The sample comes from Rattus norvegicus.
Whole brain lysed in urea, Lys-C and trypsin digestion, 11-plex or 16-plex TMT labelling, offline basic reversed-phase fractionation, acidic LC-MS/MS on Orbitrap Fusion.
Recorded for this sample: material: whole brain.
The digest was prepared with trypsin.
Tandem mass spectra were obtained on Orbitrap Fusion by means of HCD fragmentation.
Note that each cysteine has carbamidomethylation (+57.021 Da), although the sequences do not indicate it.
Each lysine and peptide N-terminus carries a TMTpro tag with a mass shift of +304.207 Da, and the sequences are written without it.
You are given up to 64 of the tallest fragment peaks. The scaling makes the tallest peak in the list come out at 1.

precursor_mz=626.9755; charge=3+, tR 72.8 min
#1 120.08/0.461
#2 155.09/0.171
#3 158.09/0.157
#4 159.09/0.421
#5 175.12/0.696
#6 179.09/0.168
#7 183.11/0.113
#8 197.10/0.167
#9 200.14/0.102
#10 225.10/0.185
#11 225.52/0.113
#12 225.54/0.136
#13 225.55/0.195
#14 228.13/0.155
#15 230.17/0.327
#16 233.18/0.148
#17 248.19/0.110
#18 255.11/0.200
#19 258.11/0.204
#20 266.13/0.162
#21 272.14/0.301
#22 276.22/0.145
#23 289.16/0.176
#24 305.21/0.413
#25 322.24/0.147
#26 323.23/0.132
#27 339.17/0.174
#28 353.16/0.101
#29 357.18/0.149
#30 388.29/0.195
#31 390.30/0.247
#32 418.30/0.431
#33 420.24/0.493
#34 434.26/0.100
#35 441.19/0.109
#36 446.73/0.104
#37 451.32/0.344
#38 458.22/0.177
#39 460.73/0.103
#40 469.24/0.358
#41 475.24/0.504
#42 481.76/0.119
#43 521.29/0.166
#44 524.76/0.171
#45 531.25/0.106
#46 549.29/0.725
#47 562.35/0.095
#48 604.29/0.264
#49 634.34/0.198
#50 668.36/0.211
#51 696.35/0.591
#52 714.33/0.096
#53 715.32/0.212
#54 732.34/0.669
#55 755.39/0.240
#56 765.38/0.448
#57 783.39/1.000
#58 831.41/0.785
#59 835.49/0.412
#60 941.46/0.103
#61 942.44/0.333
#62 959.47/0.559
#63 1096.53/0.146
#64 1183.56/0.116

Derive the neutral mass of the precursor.
A neutral mass of 1877.905 Da follows from (m/z − 1.00728) × 3.

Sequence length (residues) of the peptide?
The peptide has 12 residues.

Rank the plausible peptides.
DEFSHQVQEWNR
Match probability: 99%

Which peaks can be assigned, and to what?
- y1+, 175.12
- y2+, 289.16
- y3+, 475.24
- y4+, 604.29
- y5+, 732.34
- y6+, 831.41
- y7+, 959.47
- y8+, 1096.53
- y9+, 1183.56
- b1+, 420.24
- b2+, 549.29
- b3+, 696.35
- b4+, 783.39
- b5++, 460.73
- b6++, 524.76
- y1-NH3+, 158.09
- y2-NH3+, 272.14
- y3-NH3+, 458.22
- y5-H2O+, 714.33
- y5-NH3+, 715.32
- y7-H2O+, 941.46
- y7-NH3+, 942.44
- b4-H2O+, 765.38
- a2+, 521.29
- a3+, 668.36
- a4+, 755.39
- int(SH-CO), 197.10
- int(QV-CO), 200.14
- int(SH), 225.10
- int(QV), 228.13
- int(QE), 258.11
- int(HQ), 266.13
- int(VQE-H2O), 339.17
- int(SHQ), 353.16
- int(VQE), 357.18
- imm. F, 120.08
- imm. W, 159.09
- tag ion, 305.21

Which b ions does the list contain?
b1, b2, b3, b4, b5 and b6.

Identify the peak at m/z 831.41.
m/z 831.41 is due to y6+, that is, the last 6 residues (VQEWNR), charge 1+.

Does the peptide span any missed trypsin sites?
None were missed.